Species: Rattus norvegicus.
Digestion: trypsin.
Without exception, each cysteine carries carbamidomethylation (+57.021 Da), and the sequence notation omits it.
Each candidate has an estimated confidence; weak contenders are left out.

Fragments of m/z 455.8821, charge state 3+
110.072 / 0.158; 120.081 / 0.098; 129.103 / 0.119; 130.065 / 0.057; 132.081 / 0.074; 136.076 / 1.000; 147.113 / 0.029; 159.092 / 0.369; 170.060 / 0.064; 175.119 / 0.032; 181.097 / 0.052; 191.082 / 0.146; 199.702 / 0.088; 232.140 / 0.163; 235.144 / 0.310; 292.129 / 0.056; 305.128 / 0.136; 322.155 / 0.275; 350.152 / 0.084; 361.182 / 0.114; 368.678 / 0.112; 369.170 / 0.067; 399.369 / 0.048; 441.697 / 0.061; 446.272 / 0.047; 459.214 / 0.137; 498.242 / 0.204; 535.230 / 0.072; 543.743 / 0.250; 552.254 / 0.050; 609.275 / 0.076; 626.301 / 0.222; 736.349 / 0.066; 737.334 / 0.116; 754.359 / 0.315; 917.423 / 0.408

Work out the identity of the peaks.
y1: 175.119
y2: 232.140
y3: 361.182
y3(2+): 181.097
y4: 498.242
y5: 626.301
y6: 754.359
y7: 917.423
y7(2+): 459.214
y8(2+): 552.254
y5-NH3: 609.275
y6-H2O: 736.349
y6-NH3: 737.334
y6-H2O(2+): 368.678
y6-NH3(2+): 369.170
y8-NH3(2+): 543.743
a2: 235.144
internal-YQ: 292.129
internal-YW-CO: 322.155
internal-YW: 350.152
immonium H: 110.072
immonium Y: 136.076
immonium W: 159.092

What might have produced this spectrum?
VYWYQQHEGR [0.99]

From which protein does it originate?
RCG36811 (rCG_36811, A6JSD6), residues 53 to 62.

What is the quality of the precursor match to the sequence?
Referenced to the computed m/z of 455.8827, the error is -1.3 ppm.

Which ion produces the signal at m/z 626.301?
m/z: 626.301 | Ion: y5 | Description: the last 5 residues (QHEGR), charge 1+